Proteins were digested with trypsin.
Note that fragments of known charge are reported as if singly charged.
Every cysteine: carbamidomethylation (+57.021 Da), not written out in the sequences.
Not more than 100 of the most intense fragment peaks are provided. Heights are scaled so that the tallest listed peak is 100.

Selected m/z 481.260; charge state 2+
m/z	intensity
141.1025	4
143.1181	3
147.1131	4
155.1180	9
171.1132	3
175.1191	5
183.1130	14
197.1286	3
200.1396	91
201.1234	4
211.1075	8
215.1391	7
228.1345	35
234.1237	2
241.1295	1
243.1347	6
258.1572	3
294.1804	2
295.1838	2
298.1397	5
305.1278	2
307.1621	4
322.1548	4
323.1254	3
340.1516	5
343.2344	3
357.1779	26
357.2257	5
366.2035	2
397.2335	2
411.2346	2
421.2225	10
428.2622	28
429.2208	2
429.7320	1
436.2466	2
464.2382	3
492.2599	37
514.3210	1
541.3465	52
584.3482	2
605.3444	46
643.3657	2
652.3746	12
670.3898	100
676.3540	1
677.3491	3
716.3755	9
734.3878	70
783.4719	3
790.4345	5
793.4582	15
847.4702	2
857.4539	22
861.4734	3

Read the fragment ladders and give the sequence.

Taking the precursor at m/z 481.260 with its charge of 2+, we get a neutral mass of 960.505 Da.

With water plus a proton (19.018) as the starting point, the y ladder from the C-terminus reads:
y1 175.1191: +156.1013 = R
y2 322.1548: +147.0357 = M(+15.99)
y3 421.2225: +99.0677 = V
y4 492.2599: +71.0374 = A
y5 605.3444: +113.0845 = L/I
y6 734.3878: +129.0434 = E
y7 847.4702: +113.0824 = L/I
Spacing between the final y ion and MH+: 114.04 = N

b series (read from the N-terminus; start 1.007, a proton):
b2 228.1345: +227.1272 = a gap, perhaps A + R, or L/I + N, or Q + V
b3 357.1779: +129.0434 = E

NLEIAVM[Oxidation]R, calculated mass 960.506 Da, is the peptide that was matched. These steps cannot tell L from I.

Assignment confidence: confident
Peak assignments: 175.12 (y1), 322.15 (y2), 421.22 (y3), 492.26 (y4), 605.34 (y5), 734.39 (y6), 847.47 (y7), 228.13 (b2), 357.18 (b3), 258.16 (y2-CH4SO), 305.13 (y2-NH3), 357.23 (y3-CH4SO), 428.26 (y4-CH4SO), 541.35 (y5-CH4SO), 670.39 (y6-CH4SO), 716.38 (y6-H2O), 783.47 (y7-CH4SO), 211.11 (b2-NH3), 340.15 (b3-NH3), 200.14 (a2), 143.12 (internal AV-CO), 171.11 (internal AV), 215.14 (internal LE-CO), 243.13 (internal LE)